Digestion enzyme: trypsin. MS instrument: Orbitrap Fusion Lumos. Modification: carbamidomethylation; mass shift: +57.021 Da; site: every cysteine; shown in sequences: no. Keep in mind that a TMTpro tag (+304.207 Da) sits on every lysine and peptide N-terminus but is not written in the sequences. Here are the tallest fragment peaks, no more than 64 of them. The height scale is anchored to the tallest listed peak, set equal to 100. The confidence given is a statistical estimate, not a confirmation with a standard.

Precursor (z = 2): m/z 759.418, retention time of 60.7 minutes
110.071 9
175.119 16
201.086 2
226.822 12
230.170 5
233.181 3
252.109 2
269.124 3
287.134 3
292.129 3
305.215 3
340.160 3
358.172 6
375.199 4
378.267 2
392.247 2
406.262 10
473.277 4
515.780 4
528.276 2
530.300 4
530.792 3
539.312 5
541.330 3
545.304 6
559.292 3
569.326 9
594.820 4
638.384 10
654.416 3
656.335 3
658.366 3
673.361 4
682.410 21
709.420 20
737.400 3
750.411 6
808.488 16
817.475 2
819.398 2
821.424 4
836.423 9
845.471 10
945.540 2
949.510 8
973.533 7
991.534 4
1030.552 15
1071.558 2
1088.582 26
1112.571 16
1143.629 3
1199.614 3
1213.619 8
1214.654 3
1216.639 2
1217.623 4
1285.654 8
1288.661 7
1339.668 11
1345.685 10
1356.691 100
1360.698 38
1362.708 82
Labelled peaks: y(1) at 175.119 | y(2)-NH3 at 287.134 | cleaved tag at 305.215 | y(3)-NH3 at 358.172 | y(3) at 375.199 | a(1) at 378.267 | b(1) at 406.262 | y(5)-NH3 at 528.276 | a(2) at 541.330 | y(5) at 545.304 | b(2) at 569.326 | a(3) at 654.416 | y(6)-NH3 at 656.335 | y(6) at 673.361 | b(3) at 682.410 | parent-H2O^2+ at 750.411 | a(4) at 817.475 | y(7)-NH3 at 819.398 | y(7) at 836.423 | b(4) at 845.471 | a(5) at 945.540 | y(8) at 949.510 | b(5) at 973.533 | b(6) at 1030.552 | y(9) at 1112.571 | b(7) at 1143.629
Best match: TYLYQGIAER
Posterior probability: 0.99
Explained intensity: 29%; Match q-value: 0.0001; Order taken from the database: A8-E9